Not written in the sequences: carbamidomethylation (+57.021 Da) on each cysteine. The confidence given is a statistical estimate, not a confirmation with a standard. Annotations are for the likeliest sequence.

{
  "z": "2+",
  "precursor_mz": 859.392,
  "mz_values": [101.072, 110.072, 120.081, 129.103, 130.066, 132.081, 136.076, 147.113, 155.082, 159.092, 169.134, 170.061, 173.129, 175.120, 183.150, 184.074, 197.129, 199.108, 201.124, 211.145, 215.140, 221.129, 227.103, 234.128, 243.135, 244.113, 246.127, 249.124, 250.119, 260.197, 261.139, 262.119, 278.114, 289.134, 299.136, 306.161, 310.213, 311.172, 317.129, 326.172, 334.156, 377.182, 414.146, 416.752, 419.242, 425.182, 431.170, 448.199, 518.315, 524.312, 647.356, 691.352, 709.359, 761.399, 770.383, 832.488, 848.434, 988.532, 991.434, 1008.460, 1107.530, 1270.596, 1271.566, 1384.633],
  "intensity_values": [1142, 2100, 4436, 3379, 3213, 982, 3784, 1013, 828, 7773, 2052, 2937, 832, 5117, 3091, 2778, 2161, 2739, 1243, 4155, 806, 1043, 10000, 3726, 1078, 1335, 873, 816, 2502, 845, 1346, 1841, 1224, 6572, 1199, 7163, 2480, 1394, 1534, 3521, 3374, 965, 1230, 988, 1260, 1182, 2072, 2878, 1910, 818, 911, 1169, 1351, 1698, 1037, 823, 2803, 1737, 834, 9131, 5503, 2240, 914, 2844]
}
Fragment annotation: 175.120 = y1 +R; 306.161 = y2 +M; 419.242 = y3 +L; 518.315 = y4 +V; 647.356 = y5 +E; 761.399 = y6 +N; 848.434 = y7 +S; 1008.460 = y8 +C; 1107.530 = y9 +V; 1270.596 = y10 +Y; 1384.633 = y11 +N; 334.156 = b2 +WF; 448.199 = b3 +N; 289.134 = y2-NH3; 991.434 = y8-NH3; 431.170 = b3-NH3; 250.119 = int. NY-CO; 262.119 = int. FN; 278.114 = int. NY; 377.182 = int. NYV; 425.182 = int. FNY; 120.081 = Imm-F; 136.076 = Imm-Y; 159.092 = Imm-W
Leading candidate: WFNYVCSNEVLMR - confident, 99%
Formula: C77H112N20O21S2
Intensity explained: 51%
Cleavages seen: 11 of 12
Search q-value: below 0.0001
Source protein: Vacuolar protein sorting-associated protein 17 (NCU07020, Q7S9B5)
Position in protein: 269-281
Protein's organism: Neurospora crassa
Precursor neutral mass: 1716.769 Da

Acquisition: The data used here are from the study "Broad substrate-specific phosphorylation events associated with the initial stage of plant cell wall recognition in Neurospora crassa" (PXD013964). The sample was taken from Neurospora crassa. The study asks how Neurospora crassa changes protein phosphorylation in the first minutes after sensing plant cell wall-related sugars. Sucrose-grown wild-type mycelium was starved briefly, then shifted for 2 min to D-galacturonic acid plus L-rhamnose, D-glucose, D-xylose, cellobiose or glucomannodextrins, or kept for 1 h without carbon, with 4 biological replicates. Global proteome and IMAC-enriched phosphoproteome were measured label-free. Sample conditions: strain: FGSC 2489; genotype: wild type; medium: Vogel's salts, pre-grown on 2% sucrose; treatment: D-xylose; dose: 2 mM; time: 2 minute. The digest was prepared with trypsin. Spectra were acquired on Q Exactive.